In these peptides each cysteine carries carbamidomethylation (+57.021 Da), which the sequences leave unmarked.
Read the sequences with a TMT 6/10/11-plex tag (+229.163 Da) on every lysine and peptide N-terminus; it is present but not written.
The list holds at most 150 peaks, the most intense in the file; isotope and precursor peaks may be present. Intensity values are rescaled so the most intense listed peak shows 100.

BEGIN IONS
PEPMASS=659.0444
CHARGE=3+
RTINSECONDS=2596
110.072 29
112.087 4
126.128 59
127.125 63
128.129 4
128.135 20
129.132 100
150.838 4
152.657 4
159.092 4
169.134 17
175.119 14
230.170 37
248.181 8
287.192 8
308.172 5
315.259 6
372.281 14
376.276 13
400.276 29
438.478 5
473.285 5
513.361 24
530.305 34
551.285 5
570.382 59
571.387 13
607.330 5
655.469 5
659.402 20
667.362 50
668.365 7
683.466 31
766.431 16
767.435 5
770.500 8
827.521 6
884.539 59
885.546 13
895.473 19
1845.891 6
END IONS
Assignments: imm H = 110.072; imm R-NH3 = 112.087; reporter = 126.128; reporter = 127.125; reporter = 128.129; reporter = 128.135; reporter = 129.132; y1 = 175.119; intact tag = 230.170; b1 = 287.192; int HGL = 308.172; a2 = 372.281; b2 = 400.276; y4 = 473.285; b3 = 513.361; y5 = 530.305; b4 = 570.382; b4 13C = 571.387; a5 = 655.469; y6 = 667.362; y6 13C = 668.365; b5 = 683.466; y7 = 766.431; y7 13C = 767.435; b6 = 770.500; b7 = 827.521; b8 = 884.539; b8 13C = 885.546; y8 = 895.473
Proposed peptide: GIIGLSGGPVEVHGLQGR
Match confidence: near certain
Modified residues: only the fixed ones
Chemical formula: C84[13C]4H148N25[15N]O25
Calculated monoisotopic mass: 1974.1213 Da
Explained intensity: 89%
Bond coverage: 14 of 17
Species: Danio rerio
Precursor neutral mass: 1974.111 Da

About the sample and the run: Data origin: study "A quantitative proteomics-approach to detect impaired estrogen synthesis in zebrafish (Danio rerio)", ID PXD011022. The sample material stems from Danio rerio. Recorded for this sample: material: testis; time: 21 days exposure. Digestion: trypsin. The instrument used was Q Exactive.